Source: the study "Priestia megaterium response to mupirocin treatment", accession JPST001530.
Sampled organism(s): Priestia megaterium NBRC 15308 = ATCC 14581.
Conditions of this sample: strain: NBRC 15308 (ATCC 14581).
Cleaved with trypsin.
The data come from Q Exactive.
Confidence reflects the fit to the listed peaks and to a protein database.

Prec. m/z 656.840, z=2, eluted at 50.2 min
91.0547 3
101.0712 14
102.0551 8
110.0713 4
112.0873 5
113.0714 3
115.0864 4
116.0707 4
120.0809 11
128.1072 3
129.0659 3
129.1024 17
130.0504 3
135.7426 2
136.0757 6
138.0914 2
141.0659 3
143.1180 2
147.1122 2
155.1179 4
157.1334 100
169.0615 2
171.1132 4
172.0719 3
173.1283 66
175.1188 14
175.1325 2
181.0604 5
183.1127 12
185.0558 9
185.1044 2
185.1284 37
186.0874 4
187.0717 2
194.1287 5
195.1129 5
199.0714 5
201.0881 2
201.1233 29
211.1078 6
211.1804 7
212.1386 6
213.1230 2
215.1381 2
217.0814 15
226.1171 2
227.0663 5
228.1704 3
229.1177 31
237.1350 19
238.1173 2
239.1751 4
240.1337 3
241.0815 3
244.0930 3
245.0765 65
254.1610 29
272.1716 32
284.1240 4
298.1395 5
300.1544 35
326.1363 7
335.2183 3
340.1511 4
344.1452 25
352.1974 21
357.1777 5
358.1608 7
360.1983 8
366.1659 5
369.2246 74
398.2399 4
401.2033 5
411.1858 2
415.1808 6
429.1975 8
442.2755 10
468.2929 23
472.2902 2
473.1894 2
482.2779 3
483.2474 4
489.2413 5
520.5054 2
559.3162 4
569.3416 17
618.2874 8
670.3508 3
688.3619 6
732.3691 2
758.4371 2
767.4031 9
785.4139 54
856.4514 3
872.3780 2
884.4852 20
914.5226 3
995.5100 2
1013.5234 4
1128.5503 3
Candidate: ALDEVESTVPRP [confident]
Calculated mass: 1311.6670 Da
Matched intensity: 72%
Cleavages seen: 9 of 11
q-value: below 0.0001
Measured neutral mass: 1311.665 Da
Residues the ladder does not order: A1-L2, E6-S7
Peak assignments: imm(E) (102.0551) | imm(R-NH3) (112.0873) | y1 (116.0707) | a2 (157.1334) | internal-TV-CO (173.1283) | internal-TV-H2O (183.1127) | b2 (185.1284) | internal-ES-H2O (199.0714) | internal-TV (201.1233) | internal-ES (217.0814) | internal-DE-H2O (227.0663) | internal-LD (229.1177) | internal-DE (245.0765) | y2-H2O (254.1610) | y2 (272.1716) | b3 (300.1544) | internal-DEV-H2O (326.1363) | internal-LDE-H2O (340.1511) | internal-DEV (344.1452) | y3-NH3 (352.1974) | internal-LDE (358.1608) | y3 (369.2246) | a4 (401.2033) | b4-H2O (411.1858) | b4 (429.1975) | y4 (468.2929) | internal-DEVE (473.1894) | y5 (569.3416) | y7-H2O (767.4031) | y7 (785.4139) | y8 (884.4852) | y9-H2O (995.5100) | y9 (1013.5234) | y10 (1128.5503)